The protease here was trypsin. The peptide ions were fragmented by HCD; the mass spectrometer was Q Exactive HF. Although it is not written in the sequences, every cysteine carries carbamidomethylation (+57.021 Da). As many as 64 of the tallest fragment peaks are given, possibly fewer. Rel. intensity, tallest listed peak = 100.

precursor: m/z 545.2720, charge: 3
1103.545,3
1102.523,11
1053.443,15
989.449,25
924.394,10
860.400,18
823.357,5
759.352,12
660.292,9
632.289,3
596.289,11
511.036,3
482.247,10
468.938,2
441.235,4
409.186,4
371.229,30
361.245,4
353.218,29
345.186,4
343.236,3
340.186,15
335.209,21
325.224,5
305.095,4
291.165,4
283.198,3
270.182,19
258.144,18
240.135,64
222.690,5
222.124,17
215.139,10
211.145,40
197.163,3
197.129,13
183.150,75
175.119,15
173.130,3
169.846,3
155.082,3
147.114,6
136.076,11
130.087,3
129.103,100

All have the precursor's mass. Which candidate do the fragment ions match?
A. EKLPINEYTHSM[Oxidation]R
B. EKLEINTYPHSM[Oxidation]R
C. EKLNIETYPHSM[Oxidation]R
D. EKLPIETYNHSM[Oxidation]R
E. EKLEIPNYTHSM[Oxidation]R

It's D: EKLPIETYNHSM[Oxidation]R. Totals of matched b and y ions: 6 for A, 5 for B, 5 for C, 9 for D and 6 for E.

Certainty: almost certain, 99%
What each peak is:
175.119  y1
409.186  y3
660.292  y5
823.357  y6
924.394  y7
1053.443  y8
632.289  y10^2+
258.144  b2
371.229  b3
345.186  y3-64
482.247  y4-64
596.289  y5-64
759.352  y6-64
860.400  y7-64
989.449  y8-64
1102.523  y9-64
240.135  b2-18
353.218  b3-18
343.236  a3
340.186  PIE internal
441.235  PIET internal
136.076  immonium Y